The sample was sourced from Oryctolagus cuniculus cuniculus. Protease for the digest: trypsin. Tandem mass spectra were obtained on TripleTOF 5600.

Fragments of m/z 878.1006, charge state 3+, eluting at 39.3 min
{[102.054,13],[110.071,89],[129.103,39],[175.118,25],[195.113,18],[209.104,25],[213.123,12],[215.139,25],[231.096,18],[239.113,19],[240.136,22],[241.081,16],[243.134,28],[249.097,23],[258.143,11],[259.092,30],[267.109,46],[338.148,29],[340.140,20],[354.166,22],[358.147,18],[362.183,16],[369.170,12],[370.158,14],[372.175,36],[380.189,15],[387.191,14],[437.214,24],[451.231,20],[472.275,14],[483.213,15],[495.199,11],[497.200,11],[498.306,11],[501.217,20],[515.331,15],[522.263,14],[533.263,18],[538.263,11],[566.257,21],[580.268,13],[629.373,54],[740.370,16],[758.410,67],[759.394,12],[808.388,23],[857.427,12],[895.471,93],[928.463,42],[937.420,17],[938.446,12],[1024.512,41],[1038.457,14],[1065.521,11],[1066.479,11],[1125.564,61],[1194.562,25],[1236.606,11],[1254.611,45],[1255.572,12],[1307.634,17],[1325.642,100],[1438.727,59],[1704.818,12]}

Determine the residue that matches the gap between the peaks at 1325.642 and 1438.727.
Peak-to-peak difference 113.085; matches leucine or isoleucine (L/I), residue mass 113.084.

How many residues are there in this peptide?
The peptide has 22 residues.

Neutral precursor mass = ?
It is 2631.280 Da, since (m/z − 1.00728) × 3 gives that value.

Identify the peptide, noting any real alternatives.
KEELEEVAHELAETEHENNLLR
Conf.: 99%

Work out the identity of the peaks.
- 102.054: E immonium
- 110.071: H immonium
- 175.118: y1
- 209.104: AH internal
- 215.139: EL-CO internal
- 231.096: ET internal
- 239.113: HE-CO internal
- 240.136: b2-H2O
- 241.081: EE-H2O internal
- 243.134: EL internal
- 249.097: HE-H2O internal
- 258.143: b2
- 259.092: EE internal
- 267.109: HE internal
- 338.148: AHE internal
- 354.166: EEL-H2O internal
- 369.170: b3-H2O
- 370.158: b3-NH3
- 372.175: EEL internal
- 387.191: b3
- 437.214: EVAH internal
- 451.231: AHEL internal
- 497.200: ETEH internal
- 498.306: y4-NH3
- 501.217: EELE internal
- 515.331: y4
- 533.263: b9^2
- 629.373: y5
- 758.410: y6
- 857.427: b7
- 895.471: y7
- 928.463: b8
- 1024.512: y8
- 1065.521: b9
- 1125.564: y9
- 1194.562: b10
- 1236.606: y10-H2O
- 1254.611: y10
- 1307.634: b11
- 1325.642: y11
- 1438.727: y12
- 1704.818: y14

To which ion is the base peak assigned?
The peak at m/z 1325.642 is assigned to y11, which represents the last 11 residues (AETEHENNLLR), charge 1+.

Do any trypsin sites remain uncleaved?
Missed cleavages: 1; C-terminal to K1.

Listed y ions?
y1, y4, y5, y6, y7, y8, y9, y10, y11, y12 and y14.